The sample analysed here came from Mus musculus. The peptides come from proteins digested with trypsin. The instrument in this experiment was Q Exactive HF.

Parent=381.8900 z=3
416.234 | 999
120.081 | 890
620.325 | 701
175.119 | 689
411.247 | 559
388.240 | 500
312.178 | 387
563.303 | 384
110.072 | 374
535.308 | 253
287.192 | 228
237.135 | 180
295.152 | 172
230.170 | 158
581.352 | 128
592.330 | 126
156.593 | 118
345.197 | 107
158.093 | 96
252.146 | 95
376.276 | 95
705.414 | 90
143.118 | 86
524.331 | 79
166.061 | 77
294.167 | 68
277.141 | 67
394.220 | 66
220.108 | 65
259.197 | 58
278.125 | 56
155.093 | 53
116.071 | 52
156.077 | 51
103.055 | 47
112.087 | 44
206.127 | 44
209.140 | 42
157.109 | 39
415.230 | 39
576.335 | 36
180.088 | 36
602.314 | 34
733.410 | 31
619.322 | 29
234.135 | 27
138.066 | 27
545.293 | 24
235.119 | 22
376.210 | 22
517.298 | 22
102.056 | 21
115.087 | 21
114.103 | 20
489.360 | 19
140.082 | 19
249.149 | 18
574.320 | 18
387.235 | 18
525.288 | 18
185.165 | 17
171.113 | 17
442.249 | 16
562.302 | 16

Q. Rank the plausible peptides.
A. (+229.16)-GEFGIVHR
Conf.: secure, 99%

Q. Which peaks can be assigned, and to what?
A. [(102.056, "imm E"), (110.072, "imm H"), (112.087, "imm R-NH3"), (120.081, "imm F"), (143.118, "int(GI-CO)"), (156.593, "y(2)++"), (157.109, "y(1)-H2O"), (158.093, "y(1)-NH3"), (171.113, "int(GI)"), (175.119, "y(1)"), (206.127, "y(3)++"), (209.140, "int(VH-CO)"), (230.170, "whole tag"), (237.135, "int(VH)"), (259.197, "a(1)"), (287.192, "b(1)"), (294.167, "y(2)-H2O"), (295.152, "y(2)-NH3"), (312.178, "y(2)"), (376.210, "precursor-NH3+++"), (388.240, "a(2)"), (394.220, "y(3)-NH3"), (411.247, "y(3)"), (416.234, "b(2)"), (524.331, "y(4)"), (535.308, "a(3)"), (545.293, "b(3)-H2O"), (563.303, "b(3)"), (581.352, "y(5)"), (592.330, "a(4)"), (602.314, "b(4)-H2O"), (620.325, "b(4)"), (705.414, "a(5)"), (733.410, "b(5)")]

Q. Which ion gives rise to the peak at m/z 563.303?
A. m/z 563.303: b(3), the first 3 residues (GEF), charge 1+.

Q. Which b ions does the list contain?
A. b1, b2, b3, b4 and b5.

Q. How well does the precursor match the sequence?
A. Calc. m/z 381.8873, error +7.2 ppm.